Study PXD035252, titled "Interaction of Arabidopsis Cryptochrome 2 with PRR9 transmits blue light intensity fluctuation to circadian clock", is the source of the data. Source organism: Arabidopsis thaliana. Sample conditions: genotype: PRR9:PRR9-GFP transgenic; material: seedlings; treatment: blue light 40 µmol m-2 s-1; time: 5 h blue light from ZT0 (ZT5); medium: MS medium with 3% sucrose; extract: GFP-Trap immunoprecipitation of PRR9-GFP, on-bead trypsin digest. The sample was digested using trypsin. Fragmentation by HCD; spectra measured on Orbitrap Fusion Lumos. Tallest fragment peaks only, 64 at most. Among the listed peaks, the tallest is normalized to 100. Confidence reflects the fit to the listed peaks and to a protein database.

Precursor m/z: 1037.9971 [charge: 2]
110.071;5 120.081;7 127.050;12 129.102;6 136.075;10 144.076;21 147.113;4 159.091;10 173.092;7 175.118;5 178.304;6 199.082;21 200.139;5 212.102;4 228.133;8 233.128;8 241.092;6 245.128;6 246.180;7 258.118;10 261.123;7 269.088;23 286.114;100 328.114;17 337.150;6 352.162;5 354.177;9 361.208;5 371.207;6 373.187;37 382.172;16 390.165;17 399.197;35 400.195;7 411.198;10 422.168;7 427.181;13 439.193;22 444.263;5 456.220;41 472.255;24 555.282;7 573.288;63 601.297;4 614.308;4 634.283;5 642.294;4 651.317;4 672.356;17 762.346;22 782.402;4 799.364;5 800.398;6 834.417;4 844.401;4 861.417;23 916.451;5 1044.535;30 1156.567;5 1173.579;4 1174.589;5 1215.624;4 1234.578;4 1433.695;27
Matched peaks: 120.08: immonium F | 129.10: y1-H2O | 136.08: immonium Y | 144.08: a1 | 147.11: y1 | 159.09: immonium W | 200.14: internal NL-CO | 228.13: internal NL | 233.13: internal PY-CO | 245.13: internal PF | 246.18: y2 | 258.12: a2 | 261.12: internal PY | 269.09: b2-NH3 | 286.11: b2 | 328.11: internal PDD | 361.21: y3 | 371.21: a3 | 373.19: internal PFQ | 382.17: b3-NH3 | 390.17: internal PYE | 399.20: b3 | 427.18: internal VPDD | 439.19: b4-NH3 | 456.22: b4 | 472.26: internal PFQV | 555.28: y5-H2O | 573.29: y5 | 614.31: a5 | 634.28: internal PYEPF | 642.29: b5 | 672.36: y6 | 762.35: internal PYEPFQ | 782.40: y7-H2O | 1044.54: y9 | 1173.58: y10 | 1174.59: y10 iso1 | 1433.70: y12
Peptide: [Carbamidomethyl]-NNLGWPYEPFQVPDDVK
Estimated probability: 0.65
Neutral mass: 2073.980 Da